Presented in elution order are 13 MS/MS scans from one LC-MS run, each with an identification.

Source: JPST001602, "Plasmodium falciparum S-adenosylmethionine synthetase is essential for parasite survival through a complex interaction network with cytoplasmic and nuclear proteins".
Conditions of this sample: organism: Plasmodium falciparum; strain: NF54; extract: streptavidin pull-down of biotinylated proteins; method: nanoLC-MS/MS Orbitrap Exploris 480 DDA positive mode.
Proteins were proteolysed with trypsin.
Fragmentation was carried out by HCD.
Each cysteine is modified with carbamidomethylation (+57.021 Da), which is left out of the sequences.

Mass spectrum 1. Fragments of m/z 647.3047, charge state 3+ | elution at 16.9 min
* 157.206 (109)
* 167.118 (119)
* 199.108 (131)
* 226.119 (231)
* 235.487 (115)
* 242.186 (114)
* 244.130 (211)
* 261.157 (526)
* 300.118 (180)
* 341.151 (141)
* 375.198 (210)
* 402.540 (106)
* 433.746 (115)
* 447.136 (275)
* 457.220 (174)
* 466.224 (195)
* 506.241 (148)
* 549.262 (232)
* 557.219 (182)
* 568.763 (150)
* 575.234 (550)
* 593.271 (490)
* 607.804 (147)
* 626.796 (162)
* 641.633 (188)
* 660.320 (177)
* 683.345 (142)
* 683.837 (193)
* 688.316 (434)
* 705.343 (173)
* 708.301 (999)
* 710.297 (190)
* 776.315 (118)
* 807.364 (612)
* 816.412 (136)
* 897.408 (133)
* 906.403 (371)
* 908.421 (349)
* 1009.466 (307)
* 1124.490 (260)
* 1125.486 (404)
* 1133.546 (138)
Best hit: KSDEDIKDTTVDSMNNK
Confidence in the match: very strong, 99%
Share of listed intensity explained: 75% | Cleavages seen: 13 of 16 | Neutral mass: 1938.892 Da
What each peak is: [(708.301, "y6+"), (807.364, "y7+"), (575.234, "b5+"), (261.157, "y2+"), (593.271, "y5+"), (688.316, "b6+"), (906.403, "y16++"), (908.421, "y8+"), (1009.466, "y9+"), (447.136, "internal-SDED"), (1124.490, "y10+"), (244.130, "y2-NH3+"), (375.198, "y3+"), (466.224, "b8++"), (641.633, "parent-NH3+++"), (557.219, "b5-H2O+"), (660.320, "a6+"), (457.220, "b8-H2O++"), (626.796, "y11++"), (506.241, "y4+"), (607.804, "b11-H2O++"), (683.345, "y12++"), (1133.546, "b10+"), (816.412, "b7+"), (897.408, "b16++"), (199.108, "b2-NH3+"), (242.186, "internal-IK")]

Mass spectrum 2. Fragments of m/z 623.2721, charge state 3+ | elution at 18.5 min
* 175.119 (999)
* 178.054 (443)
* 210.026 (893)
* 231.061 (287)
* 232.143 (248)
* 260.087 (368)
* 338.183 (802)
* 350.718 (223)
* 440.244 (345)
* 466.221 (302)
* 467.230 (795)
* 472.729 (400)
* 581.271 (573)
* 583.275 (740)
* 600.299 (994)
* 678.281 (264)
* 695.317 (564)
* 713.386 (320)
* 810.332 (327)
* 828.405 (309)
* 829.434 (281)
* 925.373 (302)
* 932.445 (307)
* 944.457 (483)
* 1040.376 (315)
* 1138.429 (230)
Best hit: KIDNELDDDDNNEYR
Confidence in the match: very strong, 99%
Share of listed intensity explained: 63% | Cleavages seen: 10 of 14 | Neutral mass: 1866.794 Da
What each peak is: [(175.119, "y1+"), (600.299, "b5+"), (338.183, "y2+"), (467.230, "y3+"), (583.275, "b5-NH3+"), (581.271, "y4+"), (695.317, "y5+"), (810.332, "y6+"), (713.386, "b6+"), (1040.376, "y8+"), (828.405, "b7+"), (925.373, "y7+"), (231.061, "internal-DD"), (678.281, "y5-NH3+")]

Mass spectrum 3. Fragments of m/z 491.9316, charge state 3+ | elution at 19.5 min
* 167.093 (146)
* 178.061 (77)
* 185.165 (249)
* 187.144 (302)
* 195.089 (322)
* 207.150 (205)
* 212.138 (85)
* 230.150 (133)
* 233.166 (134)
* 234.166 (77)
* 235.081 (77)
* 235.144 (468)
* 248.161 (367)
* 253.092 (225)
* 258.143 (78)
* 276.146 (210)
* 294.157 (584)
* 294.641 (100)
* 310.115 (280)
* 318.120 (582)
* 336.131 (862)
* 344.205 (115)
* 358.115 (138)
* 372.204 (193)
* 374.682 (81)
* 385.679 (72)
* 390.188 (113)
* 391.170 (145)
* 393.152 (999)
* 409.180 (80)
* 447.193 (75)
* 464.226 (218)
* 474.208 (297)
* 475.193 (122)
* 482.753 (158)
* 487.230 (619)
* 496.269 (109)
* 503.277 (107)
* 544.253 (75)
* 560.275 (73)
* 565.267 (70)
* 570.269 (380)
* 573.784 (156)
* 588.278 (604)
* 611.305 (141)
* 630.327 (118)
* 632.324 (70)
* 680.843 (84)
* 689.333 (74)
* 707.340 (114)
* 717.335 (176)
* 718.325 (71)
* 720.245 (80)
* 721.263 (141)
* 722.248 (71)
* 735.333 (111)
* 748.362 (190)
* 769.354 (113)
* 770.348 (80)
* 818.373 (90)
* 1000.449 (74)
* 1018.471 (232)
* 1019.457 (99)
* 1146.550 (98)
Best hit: LTLKEEQEINEK
Confidence in the match: strong, 90%
Share of listed intensity explained: 11% | Cleavages seen: 6 of 11 | Neutral mass: 1472.773 Da
What each peak is: [(187.144, "a2+"), (1018.471, "y8+"), (573.784, "y9++"), (630.327, "y10++"), (503.277, "y4+"), (1146.550, "y9+"), (680.843, "y11++"), (258.143, "y2-H2O+"), (1000.449, "y8-H2O+"), (632.324, "y5+"), (565.267, "y9-NH3++")]

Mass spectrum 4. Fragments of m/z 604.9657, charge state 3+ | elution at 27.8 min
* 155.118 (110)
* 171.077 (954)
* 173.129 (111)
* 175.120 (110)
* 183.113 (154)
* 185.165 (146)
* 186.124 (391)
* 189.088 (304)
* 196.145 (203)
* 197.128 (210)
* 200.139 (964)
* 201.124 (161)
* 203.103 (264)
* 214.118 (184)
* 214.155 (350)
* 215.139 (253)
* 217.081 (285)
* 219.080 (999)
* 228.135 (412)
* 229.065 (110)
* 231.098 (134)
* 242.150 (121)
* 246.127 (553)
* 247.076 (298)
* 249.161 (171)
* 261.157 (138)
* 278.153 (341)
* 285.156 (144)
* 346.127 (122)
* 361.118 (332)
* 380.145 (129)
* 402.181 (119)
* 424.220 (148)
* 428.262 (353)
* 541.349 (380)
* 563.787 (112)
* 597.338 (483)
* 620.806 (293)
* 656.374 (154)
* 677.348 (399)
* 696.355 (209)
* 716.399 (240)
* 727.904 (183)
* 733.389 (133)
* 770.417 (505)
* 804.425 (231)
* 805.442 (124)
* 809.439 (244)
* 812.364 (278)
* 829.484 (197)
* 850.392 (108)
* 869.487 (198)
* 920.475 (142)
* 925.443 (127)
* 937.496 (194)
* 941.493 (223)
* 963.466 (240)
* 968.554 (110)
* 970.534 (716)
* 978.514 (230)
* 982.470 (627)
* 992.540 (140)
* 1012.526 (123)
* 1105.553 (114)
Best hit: DMNVINNAHANVEIMK
Confidence in the match: very strong, 99%
Share of listed intensity explained: 22% | Cleavages seen: 10 of 15 | Neutral mass: 1811.875 Da
What each peak is: [(219.080, "a2+"), (677.348, "y12++"), (278.153, "y2+"), (361.118, "b3+"), (247.076, "b2+"), (620.806, "y11++"), (804.425, "y7+"), (941.493, "y8+"), (285.156, "internal-ANV"), (733.389, "y6+"), (1012.526, "y9+"), (563.787, "y10++"), (229.065, "b2-H2O+")]

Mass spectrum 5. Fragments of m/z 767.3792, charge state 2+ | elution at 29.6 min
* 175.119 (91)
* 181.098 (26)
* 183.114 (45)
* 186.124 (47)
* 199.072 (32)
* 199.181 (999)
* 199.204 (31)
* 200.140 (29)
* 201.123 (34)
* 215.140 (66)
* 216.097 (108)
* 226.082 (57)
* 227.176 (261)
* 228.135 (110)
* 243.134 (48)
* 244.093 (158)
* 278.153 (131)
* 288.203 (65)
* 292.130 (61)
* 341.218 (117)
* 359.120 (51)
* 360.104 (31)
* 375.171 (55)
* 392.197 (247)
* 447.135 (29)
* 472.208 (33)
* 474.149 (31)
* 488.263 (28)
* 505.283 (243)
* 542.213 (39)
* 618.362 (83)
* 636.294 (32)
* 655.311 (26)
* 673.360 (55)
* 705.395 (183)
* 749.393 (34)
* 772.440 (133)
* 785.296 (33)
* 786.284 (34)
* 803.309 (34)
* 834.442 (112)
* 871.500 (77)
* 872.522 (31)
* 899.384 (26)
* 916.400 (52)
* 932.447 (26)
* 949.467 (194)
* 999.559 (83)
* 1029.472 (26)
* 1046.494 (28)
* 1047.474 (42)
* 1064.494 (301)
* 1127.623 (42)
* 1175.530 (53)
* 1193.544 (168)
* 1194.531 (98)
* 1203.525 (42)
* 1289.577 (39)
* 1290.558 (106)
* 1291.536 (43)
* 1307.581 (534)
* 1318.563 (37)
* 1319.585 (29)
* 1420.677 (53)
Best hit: IINEDDESLLNMK
Confidence in the match: very strong, 99%
Share of listed intensity explained: 77% | Cleavages seen: 11 of 12 | Neutral mass: 1532.744 Da
What each peak is: [(199.181, "a2+"), (1307.581, "y11+"), (1064.494, "y9+"), (227.176, "b2+"), (392.197, "y3+"), (505.283, "y4+"), (949.467, "y8+"), (705.395, "y6+"), (1193.544, "y10+"), (244.093, "internal-NE"), (278.153, "y2+"), (341.218, "b3+"), (834.442, "y7+"), (228.135, "internal-IN"), (216.097, "internal-NE-CO"), (1290.558, "y11-NH3+"), (618.362, "y5+"), (226.082, "internal-NE-H2O"), (375.171, "y3-NH3+"), (1420.677, "y12+"), (1175.530, "y10-H2O+"), (916.400, "b8+"), (359.120, "internal-NED"), (183.114, "internal-SL-H2O"), (1047.474, "y9-NH3+"), (1289.577, "y11-H2O+"), (201.123, "internal-SL"), (472.208, "internal-INED"), (360.104, "internal-EDD"), (474.149, "internal-NEDD"), (447.135, "internal-DDES"), (200.140, "internal-IN-CO"), (1046.494, "y9-H2O+"), (1029.472, "b9+"), (932.447, "y8-NH3+")]

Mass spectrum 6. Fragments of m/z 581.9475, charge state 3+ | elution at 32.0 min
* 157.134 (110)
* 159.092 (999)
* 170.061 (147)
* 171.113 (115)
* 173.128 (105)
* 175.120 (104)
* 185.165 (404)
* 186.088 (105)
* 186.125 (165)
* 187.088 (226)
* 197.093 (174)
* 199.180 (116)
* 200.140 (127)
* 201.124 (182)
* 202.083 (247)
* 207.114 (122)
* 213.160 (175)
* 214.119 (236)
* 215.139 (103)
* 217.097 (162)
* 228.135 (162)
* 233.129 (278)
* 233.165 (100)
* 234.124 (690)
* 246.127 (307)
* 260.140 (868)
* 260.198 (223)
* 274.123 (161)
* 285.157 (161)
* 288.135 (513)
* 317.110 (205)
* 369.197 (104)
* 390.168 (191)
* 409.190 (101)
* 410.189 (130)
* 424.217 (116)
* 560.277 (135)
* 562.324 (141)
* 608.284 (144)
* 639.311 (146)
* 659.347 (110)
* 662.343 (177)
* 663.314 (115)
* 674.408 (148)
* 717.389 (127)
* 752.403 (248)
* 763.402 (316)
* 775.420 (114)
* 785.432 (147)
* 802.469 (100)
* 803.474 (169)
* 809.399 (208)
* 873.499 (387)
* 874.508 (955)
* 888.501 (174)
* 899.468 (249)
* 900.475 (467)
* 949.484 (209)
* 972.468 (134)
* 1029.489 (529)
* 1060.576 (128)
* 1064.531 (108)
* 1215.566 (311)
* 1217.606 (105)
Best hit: VNSDIWGYFEEEKK
Confidence in the match: strong, 90%
Share of listed intensity explained: 22% | Cleavages seen: 6 of 13 | Neutral mass: 1742.821 Da
What each peak is: [(159.092, "imm W"), (1029.489, "y8+"), (1215.566, "y9+"), (214.119, "b2+"), (809.399, "y6+"), (317.110, "internal-NSD"), (662.343, "y5+"), (197.093, "b2-NH3+"), (186.125, "a2+"), (608.284, "y9++"), (972.468, "y7+")]

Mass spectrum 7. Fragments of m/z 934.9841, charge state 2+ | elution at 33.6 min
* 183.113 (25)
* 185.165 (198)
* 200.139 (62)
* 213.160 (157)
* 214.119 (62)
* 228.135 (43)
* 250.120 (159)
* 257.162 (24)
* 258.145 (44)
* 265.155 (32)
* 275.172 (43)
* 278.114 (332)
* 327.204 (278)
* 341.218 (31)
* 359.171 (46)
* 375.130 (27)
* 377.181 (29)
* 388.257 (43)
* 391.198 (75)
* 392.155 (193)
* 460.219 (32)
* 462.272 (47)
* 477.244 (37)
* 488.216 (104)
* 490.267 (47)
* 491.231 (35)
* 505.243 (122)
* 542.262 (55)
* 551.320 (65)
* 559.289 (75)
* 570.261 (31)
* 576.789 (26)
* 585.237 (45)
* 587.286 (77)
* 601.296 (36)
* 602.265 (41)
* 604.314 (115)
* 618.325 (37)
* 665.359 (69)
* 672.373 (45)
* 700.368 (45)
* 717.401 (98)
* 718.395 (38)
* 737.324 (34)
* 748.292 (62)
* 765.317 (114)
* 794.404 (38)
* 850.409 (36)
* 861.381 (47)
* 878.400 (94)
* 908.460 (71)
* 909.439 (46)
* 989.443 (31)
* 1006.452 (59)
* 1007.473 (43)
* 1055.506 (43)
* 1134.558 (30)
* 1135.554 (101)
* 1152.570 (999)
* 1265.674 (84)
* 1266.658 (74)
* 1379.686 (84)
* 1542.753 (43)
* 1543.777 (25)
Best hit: LVNYNIPFNENYLQK
Confidence in the match: very strong, 99%
Share of listed intensity explained: 78% | Cleavages seen: 12 of 14 | Neutral mass: 1867.954 Da
What each peak is: [(1152.570, "y9+"), (278.114, "internal-NY"), (327.204, "b3+"), (185.165, "a2+"), (392.155, "internal-NYN"), (250.120, "internal-NY-CO"), (213.160, "b2+"), (505.243, "internal-NYNI"), (604.314, "b5+"), (765.317, "internal-PFNENY"), (488.216, "internal-PFNE"), (1135.554, "y9-NH3+"), (717.401, "b6+"), (1379.686, "y11+"), (1265.674, "y10+"), (587.286, "b5-NH3+"), (391.198, "internal-YNI"), (908.460, "y7+"), (665.359, "y5+"), (551.320, "y4+"), (214.119, "internal-VN"), (200.139, "internal-NI-CO"), (462.272, "a4+"), (490.267, "b4+"), (359.171, "internal-PFN"), (700.368, "b6-NH3+"), (258.145, "y2-NH3+"), (1055.506, "y8+"), (275.172, "y2+"), (388.257, "y3+"), (228.135, "internal-NI"), (1542.753, "y12+"), (794.404, "y6+"), (1134.558, "y9-H2O+"), (377.181, "internal-VNY"), (576.789, "y9++"), (257.162, "y2-H2O+")]

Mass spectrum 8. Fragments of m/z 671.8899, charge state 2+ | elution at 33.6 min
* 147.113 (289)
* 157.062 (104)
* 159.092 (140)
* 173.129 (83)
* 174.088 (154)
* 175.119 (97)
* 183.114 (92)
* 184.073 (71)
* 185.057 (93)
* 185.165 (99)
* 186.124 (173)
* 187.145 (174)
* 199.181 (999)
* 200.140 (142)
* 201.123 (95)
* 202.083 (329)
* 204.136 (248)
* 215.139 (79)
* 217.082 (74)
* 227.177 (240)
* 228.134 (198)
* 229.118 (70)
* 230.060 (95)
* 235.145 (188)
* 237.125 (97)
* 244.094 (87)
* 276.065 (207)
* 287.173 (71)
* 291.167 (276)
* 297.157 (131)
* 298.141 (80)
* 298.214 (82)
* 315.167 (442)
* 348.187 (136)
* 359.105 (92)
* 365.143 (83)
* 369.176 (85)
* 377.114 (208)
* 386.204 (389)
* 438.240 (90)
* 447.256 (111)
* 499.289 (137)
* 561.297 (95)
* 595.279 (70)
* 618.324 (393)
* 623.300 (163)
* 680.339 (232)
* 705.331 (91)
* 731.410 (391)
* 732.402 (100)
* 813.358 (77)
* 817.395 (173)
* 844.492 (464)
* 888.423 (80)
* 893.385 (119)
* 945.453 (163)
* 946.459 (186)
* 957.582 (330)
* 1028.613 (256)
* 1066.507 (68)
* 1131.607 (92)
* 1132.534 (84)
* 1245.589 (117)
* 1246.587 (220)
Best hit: NSLAIIIGNVGSGK
Confidence in the match: very strong, 99%
Share of listed intensity explained: 50% | Cleavages seen: 12 of 13 | Neutral mass: 1341.765 Da
What each peak is: [(844.492, "y9+"), (315.167, "b3+"), (618.324, "y7+"), (731.410, "y8+"), (386.204, "b4+"), (957.582, "y10+"), (202.083, "b2+"), (147.113, "y1+"), (291.167, "y3+"), (1028.613, "y11+"), (204.136, "y2+"), (186.124, "y2-H2O+"), (174.088, "a2+"), (499.289, "b5+"), (348.187, "y4+"), (297.157, "b3-H2O+"), (447.256, "y5+"), (561.297, "y6+"), (201.123, "internal-SL"), (185.057, "b2-NH3+"), (183.114, "internal-SL-H2O"), (369.176, "b4-NH3+"), (173.129, "internal-SL-CO"), (298.214, "internal-LAI"), (298.141, "b3-NH3+"), (287.173, "a3+"), (184.073, "b2-H2O+")]
Probably co-isolated: IICDTYGGWGAHGGGAFSGK, 3+, precursor 670.98. Ions: b2+ 227.177, y4+ 438.240, y8+ 680.339, y9+ 817.395, y11+ 945.453

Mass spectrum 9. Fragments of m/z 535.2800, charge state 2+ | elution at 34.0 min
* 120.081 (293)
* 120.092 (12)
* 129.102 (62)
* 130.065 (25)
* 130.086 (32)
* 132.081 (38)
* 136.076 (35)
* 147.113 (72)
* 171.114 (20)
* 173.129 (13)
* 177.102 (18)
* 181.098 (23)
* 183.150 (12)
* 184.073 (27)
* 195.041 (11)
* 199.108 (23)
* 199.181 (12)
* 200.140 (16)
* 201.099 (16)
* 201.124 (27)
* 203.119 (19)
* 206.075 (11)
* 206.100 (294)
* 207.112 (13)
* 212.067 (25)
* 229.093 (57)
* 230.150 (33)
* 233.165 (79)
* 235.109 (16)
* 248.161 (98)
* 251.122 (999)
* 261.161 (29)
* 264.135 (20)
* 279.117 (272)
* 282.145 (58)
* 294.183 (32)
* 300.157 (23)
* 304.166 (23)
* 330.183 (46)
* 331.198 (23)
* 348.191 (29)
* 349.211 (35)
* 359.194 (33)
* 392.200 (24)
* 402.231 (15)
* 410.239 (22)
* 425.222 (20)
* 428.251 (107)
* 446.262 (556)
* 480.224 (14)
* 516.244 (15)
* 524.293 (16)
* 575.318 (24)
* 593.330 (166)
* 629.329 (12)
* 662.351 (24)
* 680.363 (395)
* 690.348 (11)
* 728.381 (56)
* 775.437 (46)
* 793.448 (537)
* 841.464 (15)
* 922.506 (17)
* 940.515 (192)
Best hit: NNIGFVMFK
Confidence in the match: strong, 90%
Share of listed intensity explained: 13% | Cleavages seen: 6 of 8 | Neutral mass: 1068.545 Da
What each peak is: [(120.081, "imm F"), (147.113, "y1+"), (129.102, "y1-H2O+"), (229.093, "b2+"), (728.381, "y6+"), (130.086, "y1-NH3+"), (294.183, "y2+"), (212.067, "b2-NH3+"), (425.222, "y3+"), (524.293, "y4+"), (201.099, "a2+"), (841.464, "y7+")]

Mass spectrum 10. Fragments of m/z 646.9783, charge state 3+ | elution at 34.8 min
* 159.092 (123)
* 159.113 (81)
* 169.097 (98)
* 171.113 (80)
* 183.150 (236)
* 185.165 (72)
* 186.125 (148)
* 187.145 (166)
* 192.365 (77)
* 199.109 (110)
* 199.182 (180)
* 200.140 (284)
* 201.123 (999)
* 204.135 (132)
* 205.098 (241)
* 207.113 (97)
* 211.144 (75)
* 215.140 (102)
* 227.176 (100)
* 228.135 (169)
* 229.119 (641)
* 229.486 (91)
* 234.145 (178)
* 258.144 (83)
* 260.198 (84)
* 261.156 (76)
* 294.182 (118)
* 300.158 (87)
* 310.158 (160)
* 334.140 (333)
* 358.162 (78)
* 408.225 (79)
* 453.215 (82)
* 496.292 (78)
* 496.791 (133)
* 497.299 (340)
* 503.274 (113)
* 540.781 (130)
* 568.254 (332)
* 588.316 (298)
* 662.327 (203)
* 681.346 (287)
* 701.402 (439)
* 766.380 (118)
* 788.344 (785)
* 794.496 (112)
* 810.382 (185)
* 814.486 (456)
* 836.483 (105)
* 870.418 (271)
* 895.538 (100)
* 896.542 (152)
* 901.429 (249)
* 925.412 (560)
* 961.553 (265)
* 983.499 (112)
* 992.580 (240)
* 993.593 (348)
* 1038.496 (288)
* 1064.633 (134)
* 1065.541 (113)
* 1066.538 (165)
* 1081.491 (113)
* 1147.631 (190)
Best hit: KTEEGQDILDELCNFK
Confidence in the match: very strong, 99%
Share of listed intensity explained: 23% | Cleavages seen: 8 of 15 | Neutral mass: 1937.913 Da
What each peak is: [(788.344, "b7+"), (925.412, "y7+"), (568.254, "y4+"), (1038.496, "y8+"), (681.346, "y5+"), (901.429, "b8+"), (810.382, "y6+"), (294.182, "y2+"), (408.225, "y3+"), (358.162, "internal-LDE")]

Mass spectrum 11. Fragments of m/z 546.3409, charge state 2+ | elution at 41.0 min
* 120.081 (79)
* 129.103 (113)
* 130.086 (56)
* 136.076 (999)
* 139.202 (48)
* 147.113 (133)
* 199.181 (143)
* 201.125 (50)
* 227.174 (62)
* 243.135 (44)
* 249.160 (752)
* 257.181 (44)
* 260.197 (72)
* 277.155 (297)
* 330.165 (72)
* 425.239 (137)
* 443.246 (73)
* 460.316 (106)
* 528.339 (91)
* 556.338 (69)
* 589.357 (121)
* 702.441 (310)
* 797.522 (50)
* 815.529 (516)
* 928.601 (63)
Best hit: YLILESILK
Confidence in the match: very strong, 99%
Share of listed intensity explained: 88% | Cleavages seen: 7 of 8 | Neutral mass: 1090.667 Da
What each peak is: [(136.076, "imm Y"), (249.160, "a2+"), (815.529, "y7+"), (702.441, "y6+"), (277.155, "b2+"), (199.181, "internal-LI-CO"), (147.113, "y1+"), (589.357, "y5+"), (129.103, "y1-H2O+"), (460.316, "y4+"), (260.197, "y2+"), (330.165, "internal-LES"), (928.601, "y8+"), (227.174, "internal-LI"), (130.086, "y1-NH3+"), (201.125, "internal-SI"), (797.522, "y7-H2O+"), (243.135, "internal-LE")]

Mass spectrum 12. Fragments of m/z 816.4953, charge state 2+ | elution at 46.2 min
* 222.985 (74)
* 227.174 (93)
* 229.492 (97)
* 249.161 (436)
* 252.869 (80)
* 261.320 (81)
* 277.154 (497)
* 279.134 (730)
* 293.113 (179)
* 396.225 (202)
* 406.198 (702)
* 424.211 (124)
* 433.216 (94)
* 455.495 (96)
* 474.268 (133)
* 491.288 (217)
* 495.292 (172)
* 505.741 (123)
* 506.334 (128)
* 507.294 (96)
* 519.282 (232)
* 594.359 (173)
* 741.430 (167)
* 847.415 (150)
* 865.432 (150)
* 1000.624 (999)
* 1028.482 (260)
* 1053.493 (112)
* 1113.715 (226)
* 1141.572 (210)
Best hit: IYEILPGLQVVFIK
Confidence in the match: strong, 90%
Share of listed intensity explained: 61% | Cleavages seen: 5 of 13 | Neutral mass: 1630.976 Da
What each peak is: [(1000.624, "y9+"), (406.198, "b3+"), (277.154, "b2+"), (249.161, "a2+"), (519.282, "b4+"), (1113.715, "y10+"), (491.288, "a4+"), (396.225, "internal-PGLQ"), (293.113, "internal-YE"), (594.359, "internal-PGLQVV"), (495.292, "internal-PGLQV"), (506.334, "y4+"), (227.174, "internal-IL")]

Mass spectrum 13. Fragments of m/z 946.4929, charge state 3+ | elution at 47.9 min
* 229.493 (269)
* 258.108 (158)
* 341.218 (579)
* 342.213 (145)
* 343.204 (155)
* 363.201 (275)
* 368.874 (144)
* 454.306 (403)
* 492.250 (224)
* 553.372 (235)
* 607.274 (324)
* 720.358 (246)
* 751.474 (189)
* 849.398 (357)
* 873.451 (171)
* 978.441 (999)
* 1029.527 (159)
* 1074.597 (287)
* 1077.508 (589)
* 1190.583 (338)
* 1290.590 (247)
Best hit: LVQLVSFTGEPLSFELVEELDETSR
Confidence in the match: very strong, 99%
Share of listed intensity explained: 75% | Cleavages seen: 12 of 24 | Neutral mass: 2836.457 Da
What each peak is: [(978.441, "y8+"), (1077.508, "y9+"), (341.218, "b3+"), (454.306, "b4+"), (849.398, "y7+"), (1190.583, "y10+"), (607.274, "y5+"), (1074.597, "b10+"), (363.201, "y3+"), (720.358, "y6+"), (553.372, "b5+"), (492.250, "y4+")]